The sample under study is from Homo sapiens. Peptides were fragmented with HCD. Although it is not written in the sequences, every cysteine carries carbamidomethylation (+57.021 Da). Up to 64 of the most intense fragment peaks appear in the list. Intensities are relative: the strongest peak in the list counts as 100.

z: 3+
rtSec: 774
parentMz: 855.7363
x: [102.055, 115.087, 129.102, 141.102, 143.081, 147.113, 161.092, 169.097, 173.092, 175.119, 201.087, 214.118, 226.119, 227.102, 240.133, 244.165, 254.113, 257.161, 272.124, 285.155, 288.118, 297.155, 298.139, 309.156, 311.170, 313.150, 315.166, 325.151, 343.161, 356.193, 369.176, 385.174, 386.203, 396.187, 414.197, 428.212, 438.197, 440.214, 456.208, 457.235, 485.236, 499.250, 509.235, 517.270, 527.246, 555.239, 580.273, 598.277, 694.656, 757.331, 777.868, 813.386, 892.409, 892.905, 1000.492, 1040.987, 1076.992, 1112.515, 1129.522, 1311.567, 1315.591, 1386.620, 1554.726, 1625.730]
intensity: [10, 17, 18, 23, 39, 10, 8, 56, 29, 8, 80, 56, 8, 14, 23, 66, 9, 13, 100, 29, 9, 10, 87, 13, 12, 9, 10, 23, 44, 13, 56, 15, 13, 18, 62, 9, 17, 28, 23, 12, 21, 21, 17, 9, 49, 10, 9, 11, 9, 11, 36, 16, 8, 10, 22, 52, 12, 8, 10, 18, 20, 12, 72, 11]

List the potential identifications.
AEAAAAPAESAAPAAGEEPSKEEGEPK
Certainty: 0.99

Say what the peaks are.
b3 = 272.124, internal PAE = 298.139, b2 = 201.087, y15 = 1554.726, y2 = 244.165, b5 = 414.197, internal AP = 169.097, internal AAA = 214.118, internal APAE = 369.176, y21²⁺ = 1040.987, internal PAESAA = 527.246, b4 = 343.161, internal AA = 143.081, y15²⁺ = 777.868, a2 = 173.092, internal AAAA = 285.155, b4-H2O = 325.151, internal AAP = 240.133, internal AP-CO = 141.102, internal PAESA = 456.208, y9 = 1000.492, b6 = 485.236, y12 = 1315.591, y1-H2O = 129.102, b5-H2O = 396.187, internal AA-CO = 115.087, y16²⁺ = 813.386, internal PAES = 385.174, internal EP = 227.102, a5 = 386.203, internal AAAP = 311.170, y1 = 147.113, immonium E = 102.055, a4 = 315.166, internal PAAG = 297.155, internal PAAGEE = 555.239, b3-H2O = 254.113, internal AES = 288.118, y10-NH3 = 1112.515

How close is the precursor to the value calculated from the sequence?
Calc. m/z 855.7365, error -0.3 ppm.

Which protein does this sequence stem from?
Brain acid soluble protein 1 (BASP1, P80723), residues 123 to 149.

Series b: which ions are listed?
b2, b3, b4, b5 and b6.

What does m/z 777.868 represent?
m/z: 777.868 | Ion: y15²⁺ | Description: the last 15 residues (PAAGEEPSKEEGEPK), charge 2+